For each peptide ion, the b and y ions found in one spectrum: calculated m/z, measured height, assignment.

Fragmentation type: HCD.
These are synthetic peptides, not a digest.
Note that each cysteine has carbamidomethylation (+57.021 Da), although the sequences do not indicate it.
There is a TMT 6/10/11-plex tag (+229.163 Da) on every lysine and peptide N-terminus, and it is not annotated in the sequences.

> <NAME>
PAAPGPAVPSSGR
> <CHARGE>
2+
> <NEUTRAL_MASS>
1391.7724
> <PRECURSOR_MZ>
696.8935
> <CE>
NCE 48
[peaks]
175.119	25 y(1)
232.140	6 y(2)
319.172	6 y(3)
327.223	8 b(1)
337.185	2 y(7)++
398.260	100 b(2)
406.204	3 y(4)
469.297	57 b(3)
503.257	36 y(5)
566.350	2 b(4)
602.326	7 y(6)
623.371	38 b(5)
673.363	2 y(7)
770.416	5 y(8)
791.461	9 b(7)
827.437	5 y(9)
890.530	2 b(8)
924.490	19 y(10)
995.527	4 y(11)
1066.564	4 y(12)
END

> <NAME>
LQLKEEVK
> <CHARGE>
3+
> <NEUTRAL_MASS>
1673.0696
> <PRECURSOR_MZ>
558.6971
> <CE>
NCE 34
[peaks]
343.254	80 b(1)
376.276	70 y(1)
471.331	76 b(4)++
475.344	56 y(2)
535.852	63 b(5)++
545.847	59 y(5)++
584.397	19 b(3)
600.374	100 b(6)++
602.389	60 y(6)++
604.387	44 y(3)
649.908	30 b(7)++
666.419	99 y(7)++
733.429	32 y(4)
END

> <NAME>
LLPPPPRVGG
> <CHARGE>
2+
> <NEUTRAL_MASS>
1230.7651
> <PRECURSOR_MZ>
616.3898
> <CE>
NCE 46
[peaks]
291.672	2 y(6)++
340.198	2 y(7)++
343.254	85 b(1)
388.230	4 y(4)
456.338	100 b(2)
485.283	13 y(5)
553.391	4 b(3)
582.336	31 y(6)
679.389	35 y(7)
776.441	45 y(8)
889.525	7 y(9)
END

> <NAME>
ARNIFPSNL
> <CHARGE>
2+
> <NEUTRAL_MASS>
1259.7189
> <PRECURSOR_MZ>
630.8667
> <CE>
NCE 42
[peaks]
132.102	13 y(1)
246.145	33 y(2)
301.207	16 b(1)
333.177	13 y(3)
342.721	64 b(4)++
416.256	100 b(5)++
430.230	39 y(4)
457.308	24 b(2)
464.782	54 b(6)++
508.298	40 b(7)++
565.319	22 b(8)++
571.351	39 b(3)
577.298	9 y(5)
684.435	34 b(4)
831.504	37 b(5)
960.526	1 y(8)
1015.589	6 b(7)
1129.632	3 b(8)
END

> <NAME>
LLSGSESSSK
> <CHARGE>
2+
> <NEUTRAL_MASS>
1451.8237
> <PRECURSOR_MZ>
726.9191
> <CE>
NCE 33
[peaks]
343.254	100 b(1)
376.276	22 y(1)
456.338	61 b(2)
463.308	15 y(2)
543.370	32 b(3)
550.340	16 y(3)
600.392	13 b(4)
637.372	39 y(4)
766.414	11 y(5)
816.466	18 b(6)
853.446	13 y(6)
903.498	17 b(7)
910.468	38 y(7)
990.531	9 b(8)
997.500	78 y(8)
1077.562	9 b(9)
1110.584	60 y(9)
END

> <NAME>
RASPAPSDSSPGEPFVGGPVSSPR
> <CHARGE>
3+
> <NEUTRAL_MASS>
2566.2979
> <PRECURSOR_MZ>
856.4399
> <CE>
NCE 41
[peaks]
175.119	12 y(1)
272.172	21 y(2)
272.674	4 b(3)++
321.200	3 b(4)++
321.682	1 y(6)++
356.719	14 b(5)++
359.204	9 y(3)
386.271	14 b(1)
405.245	9 b(6)++
428.238	2 y(9)++
446.236	15 y(4)
448.761	9 b(7)++
506.275	100 b(8)++
544.340	11 b(3)
545.304	4 y(5)
549.791	21 b(9)++
550.298	7 y(11)++
593.307	15 b(10)++
641.393	5 b(4)
641.833	2 b(11)++
642.357	16 y(6)
670.344	12 b(12)++
699.378	21 y(7)
712.430	27 b(5)
734.865	11 b(13)++
735.373	6 y(15)++
756.400	94 y(8)
783.391	5 b(14)++
855.468	48 y(9)
896.515	4 b(7)
1002.537	26 y(10)
1011.542	49 b(8)
1098.574	6 b(9)
1099.589	73 y(11)
1185.606	9 b(10)
1228.632	2 y(12)
1285.654	9 y(13)
1339.680	4 b(12)
1382.706	13 y(14)
1468.723	6 b(13)
1469.738	4 y(15)
1556.770	3 y(16)
END

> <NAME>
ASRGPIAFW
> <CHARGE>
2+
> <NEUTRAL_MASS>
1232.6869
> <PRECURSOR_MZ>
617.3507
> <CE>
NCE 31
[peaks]
205.097	46 y(1)
301.207	6 b(1)
349.711	2 b(5)++
352.166	44 y(2)
388.239	2 b(2)
406.253	19 b(6)++
423.203	2 y(3)
441.772	50 b(7)++
515.306	100 b(8)++
544.340	13 b(3)
601.362	6 b(4)
633.340	5 y(5)
690.361	5 y(6)
811.499	12 b(6)
846.462	3 y(7)
882.536	37 b(7)
933.494	16 y(8)
1029.604	24 b(8)
END

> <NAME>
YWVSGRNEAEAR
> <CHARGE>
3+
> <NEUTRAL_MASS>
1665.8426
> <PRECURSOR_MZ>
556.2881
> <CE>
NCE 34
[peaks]
175.119	27 y(1)
246.156	100 y(2)
375.199	4 y(3)
393.234	11 b(1)
446.236	14 y(4)
451.726	2 y(8)++
489.772	11 b(6)++
495.242	2 y(9)++
544.776	4 y(10)++
546.793	4 b(7)++
575.278	6 y(5)
579.313	20 b(2)
611.314	16 b(8)++
637.815	10 y(11)++
646.833	12 b(9)++
678.381	9 b(3)
689.321	10 y(6)
711.354	75 b(10)++
746.873	11 b(11)++
765.413	3 b(4)
822.435	2 b(5)
END